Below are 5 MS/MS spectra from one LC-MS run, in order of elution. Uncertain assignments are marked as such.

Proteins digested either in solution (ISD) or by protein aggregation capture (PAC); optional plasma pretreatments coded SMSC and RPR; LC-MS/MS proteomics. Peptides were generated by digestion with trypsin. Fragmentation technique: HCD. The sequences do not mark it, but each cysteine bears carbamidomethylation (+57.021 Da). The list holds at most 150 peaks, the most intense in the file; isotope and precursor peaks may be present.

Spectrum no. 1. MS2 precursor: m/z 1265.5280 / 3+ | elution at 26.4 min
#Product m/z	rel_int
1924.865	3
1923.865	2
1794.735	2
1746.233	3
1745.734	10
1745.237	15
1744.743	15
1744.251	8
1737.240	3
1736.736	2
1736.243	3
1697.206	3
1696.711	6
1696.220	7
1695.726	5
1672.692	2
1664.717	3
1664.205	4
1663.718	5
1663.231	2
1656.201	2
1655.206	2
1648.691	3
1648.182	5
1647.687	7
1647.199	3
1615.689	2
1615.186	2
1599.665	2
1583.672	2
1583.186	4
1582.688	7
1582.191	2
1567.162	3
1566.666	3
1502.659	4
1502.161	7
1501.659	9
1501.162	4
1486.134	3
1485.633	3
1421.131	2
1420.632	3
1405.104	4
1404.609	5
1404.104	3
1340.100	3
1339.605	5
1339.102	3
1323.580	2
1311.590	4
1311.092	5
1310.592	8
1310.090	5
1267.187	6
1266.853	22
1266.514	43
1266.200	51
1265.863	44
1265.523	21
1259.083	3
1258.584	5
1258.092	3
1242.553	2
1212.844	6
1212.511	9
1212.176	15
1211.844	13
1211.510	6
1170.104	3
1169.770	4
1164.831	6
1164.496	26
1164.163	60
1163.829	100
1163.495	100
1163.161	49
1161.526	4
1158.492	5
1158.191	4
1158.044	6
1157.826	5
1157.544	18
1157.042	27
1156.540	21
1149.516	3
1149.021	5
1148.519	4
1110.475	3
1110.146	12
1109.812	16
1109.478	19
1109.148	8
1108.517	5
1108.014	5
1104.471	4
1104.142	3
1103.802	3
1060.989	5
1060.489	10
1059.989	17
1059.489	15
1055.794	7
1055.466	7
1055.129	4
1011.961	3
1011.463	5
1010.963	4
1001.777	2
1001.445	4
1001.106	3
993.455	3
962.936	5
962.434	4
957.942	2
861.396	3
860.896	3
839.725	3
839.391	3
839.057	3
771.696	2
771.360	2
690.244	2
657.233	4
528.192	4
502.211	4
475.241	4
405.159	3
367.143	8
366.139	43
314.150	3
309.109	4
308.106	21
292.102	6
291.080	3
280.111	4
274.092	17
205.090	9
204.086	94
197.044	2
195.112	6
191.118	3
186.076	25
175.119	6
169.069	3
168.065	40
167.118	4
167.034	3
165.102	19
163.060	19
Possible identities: no peptide assigned

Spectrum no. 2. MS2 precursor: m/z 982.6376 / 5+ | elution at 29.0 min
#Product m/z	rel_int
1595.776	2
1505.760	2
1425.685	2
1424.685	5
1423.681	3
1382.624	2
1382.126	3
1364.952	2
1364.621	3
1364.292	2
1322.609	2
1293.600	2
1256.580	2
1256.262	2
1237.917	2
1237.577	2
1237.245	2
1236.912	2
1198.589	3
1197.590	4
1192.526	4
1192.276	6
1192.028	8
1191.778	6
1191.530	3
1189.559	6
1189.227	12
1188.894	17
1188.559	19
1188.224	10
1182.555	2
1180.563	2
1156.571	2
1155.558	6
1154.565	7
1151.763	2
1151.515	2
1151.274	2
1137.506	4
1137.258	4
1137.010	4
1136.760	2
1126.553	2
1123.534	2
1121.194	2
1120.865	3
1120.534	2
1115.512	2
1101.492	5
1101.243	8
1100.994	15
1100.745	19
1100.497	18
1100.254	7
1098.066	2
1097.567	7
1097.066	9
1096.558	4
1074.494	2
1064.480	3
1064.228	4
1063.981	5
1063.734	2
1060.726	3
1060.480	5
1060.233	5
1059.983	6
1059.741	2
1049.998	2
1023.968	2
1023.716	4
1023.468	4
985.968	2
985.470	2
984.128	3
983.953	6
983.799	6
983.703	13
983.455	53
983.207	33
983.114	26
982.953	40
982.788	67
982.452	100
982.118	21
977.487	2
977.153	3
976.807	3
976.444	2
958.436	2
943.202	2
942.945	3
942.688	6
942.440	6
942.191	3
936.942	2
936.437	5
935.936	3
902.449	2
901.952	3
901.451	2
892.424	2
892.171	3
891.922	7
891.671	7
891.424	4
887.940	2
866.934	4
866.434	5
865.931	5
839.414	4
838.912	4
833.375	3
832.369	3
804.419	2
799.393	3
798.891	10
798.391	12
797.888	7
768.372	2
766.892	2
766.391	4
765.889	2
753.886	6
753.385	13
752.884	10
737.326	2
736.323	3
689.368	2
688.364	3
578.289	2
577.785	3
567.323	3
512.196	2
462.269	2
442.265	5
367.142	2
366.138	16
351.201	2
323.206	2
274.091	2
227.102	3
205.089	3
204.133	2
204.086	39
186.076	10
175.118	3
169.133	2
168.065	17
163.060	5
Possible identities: unidentified

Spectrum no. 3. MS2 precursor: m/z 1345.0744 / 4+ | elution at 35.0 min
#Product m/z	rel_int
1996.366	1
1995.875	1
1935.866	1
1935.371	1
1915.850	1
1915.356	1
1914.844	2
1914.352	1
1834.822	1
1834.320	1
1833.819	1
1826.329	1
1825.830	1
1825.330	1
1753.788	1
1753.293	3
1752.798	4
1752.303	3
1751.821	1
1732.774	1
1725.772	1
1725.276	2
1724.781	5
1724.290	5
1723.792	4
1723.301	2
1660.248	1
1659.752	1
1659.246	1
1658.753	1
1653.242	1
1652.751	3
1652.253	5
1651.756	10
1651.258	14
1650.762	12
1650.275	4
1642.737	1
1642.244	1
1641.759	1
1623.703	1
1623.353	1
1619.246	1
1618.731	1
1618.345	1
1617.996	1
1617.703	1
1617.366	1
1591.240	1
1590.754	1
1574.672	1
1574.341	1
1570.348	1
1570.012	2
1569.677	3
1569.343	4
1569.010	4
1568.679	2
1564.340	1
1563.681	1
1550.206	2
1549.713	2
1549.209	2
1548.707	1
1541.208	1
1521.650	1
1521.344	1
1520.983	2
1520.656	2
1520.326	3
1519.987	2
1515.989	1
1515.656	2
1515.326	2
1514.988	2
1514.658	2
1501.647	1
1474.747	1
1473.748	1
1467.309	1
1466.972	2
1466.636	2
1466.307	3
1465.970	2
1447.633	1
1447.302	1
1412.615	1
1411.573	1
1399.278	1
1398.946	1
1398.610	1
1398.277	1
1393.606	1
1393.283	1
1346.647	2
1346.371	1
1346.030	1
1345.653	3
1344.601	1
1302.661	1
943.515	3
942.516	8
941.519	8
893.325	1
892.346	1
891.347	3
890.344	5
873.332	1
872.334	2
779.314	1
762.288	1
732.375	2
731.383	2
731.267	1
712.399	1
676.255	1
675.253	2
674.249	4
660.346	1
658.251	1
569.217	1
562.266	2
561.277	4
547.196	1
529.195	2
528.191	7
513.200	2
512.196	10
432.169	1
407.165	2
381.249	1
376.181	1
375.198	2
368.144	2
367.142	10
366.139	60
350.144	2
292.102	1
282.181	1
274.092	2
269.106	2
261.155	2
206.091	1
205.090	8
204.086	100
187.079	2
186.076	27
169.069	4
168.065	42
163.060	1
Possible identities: not identified

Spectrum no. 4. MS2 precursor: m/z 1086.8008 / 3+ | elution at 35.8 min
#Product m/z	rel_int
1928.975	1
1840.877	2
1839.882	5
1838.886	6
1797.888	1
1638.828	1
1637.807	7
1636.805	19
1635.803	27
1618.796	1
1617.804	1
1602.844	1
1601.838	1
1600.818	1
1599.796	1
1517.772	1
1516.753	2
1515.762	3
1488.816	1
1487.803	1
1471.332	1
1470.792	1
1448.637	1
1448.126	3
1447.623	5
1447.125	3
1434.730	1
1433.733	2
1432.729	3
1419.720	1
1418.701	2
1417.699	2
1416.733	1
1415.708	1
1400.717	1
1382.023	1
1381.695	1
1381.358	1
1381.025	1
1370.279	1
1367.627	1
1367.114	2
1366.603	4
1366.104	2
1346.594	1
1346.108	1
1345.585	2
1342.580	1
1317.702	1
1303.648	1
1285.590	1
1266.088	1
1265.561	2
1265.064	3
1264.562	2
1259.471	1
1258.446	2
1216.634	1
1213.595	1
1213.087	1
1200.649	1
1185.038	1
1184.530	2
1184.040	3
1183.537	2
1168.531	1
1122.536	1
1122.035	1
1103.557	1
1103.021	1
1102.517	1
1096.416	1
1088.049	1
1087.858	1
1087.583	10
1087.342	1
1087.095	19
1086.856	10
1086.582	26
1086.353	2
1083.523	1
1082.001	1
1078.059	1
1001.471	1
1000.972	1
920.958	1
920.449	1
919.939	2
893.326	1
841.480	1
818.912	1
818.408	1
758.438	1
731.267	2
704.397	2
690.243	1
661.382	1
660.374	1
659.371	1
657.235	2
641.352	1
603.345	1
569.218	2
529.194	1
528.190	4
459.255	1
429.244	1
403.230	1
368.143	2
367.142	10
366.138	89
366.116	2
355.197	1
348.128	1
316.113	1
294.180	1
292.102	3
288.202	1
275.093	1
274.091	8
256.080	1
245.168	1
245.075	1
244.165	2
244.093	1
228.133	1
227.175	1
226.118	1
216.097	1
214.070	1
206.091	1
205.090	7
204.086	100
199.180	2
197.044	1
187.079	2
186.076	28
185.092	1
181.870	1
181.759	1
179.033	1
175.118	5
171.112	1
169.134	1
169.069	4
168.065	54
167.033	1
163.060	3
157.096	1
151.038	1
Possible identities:
1. DTGELNVTSILDR, glycosylated (about 1826 Da of glycan, composition uncertain) 90%
Peak assignments: ox HexNAc-2H2O (168.065) | ox HexNAc-2H2O M+1 (169.069) | y1 (175.118) | ox HexNAc-H2O (186.076) | ox HexNAc-H2O M+1 (187.079) | internal IL-CO (199.180) | ox HexNAc (204.086) | ox HexNAc M+1 (205.090) | ox HexNAc M+2 (206.091) | internal IL (227.175) | internal LN (228.133) | ox HexHexNAc (366.138) | ox HexHexNAc M+1 (367.142) | ox HexHexNAc M+2 (368.143) | y3 (403.230) | ox Hex2HexNAc (528.190) | ox Hex2HexNAc M+1 (529.194) | y5 (603.345) | y6 (704.397) | Y2^2 (919.939) | Y2^2 M+1 (920.449) | Y2^2 M+2 (920.958) | Y4^2 (1082.001) | Y0 (1432.729) | Y0 M+1 (1433.733) | Y0 M+2 (1434.730) | Y1 (1635.803) | Y1 M+1 (1636.805) | Y1 M+2 (1637.807) | Y2 (1838.886) | Y2 M+1 (1839.882) | Y2 M+2 (1840.877)

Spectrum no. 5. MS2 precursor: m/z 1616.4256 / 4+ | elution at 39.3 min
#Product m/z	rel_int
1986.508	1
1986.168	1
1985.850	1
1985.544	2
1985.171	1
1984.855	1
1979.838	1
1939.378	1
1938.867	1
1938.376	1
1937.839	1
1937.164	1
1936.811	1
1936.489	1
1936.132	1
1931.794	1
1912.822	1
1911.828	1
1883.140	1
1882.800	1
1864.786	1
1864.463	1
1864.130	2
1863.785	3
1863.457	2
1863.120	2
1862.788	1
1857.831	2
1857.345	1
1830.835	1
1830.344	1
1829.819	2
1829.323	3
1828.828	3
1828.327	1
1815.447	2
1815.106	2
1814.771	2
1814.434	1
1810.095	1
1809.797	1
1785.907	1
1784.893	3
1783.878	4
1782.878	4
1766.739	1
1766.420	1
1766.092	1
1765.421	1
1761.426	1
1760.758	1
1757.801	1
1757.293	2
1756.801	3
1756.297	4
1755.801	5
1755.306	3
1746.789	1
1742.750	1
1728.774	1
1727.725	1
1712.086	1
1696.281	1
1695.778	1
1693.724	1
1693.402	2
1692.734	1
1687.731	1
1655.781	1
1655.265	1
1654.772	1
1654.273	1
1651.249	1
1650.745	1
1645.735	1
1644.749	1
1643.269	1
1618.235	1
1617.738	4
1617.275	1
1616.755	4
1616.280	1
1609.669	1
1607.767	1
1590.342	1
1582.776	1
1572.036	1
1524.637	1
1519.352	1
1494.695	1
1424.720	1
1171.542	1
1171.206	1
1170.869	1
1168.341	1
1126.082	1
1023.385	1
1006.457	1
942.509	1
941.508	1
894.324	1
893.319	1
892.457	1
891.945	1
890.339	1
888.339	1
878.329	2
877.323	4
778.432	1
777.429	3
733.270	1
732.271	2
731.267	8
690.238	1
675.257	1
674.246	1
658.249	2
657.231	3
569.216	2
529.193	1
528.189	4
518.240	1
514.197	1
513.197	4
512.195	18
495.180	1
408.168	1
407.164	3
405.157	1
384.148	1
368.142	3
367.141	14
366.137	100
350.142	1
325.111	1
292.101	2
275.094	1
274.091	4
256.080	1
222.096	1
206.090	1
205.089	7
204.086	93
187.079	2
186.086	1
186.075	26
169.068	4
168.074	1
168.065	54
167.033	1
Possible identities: unknown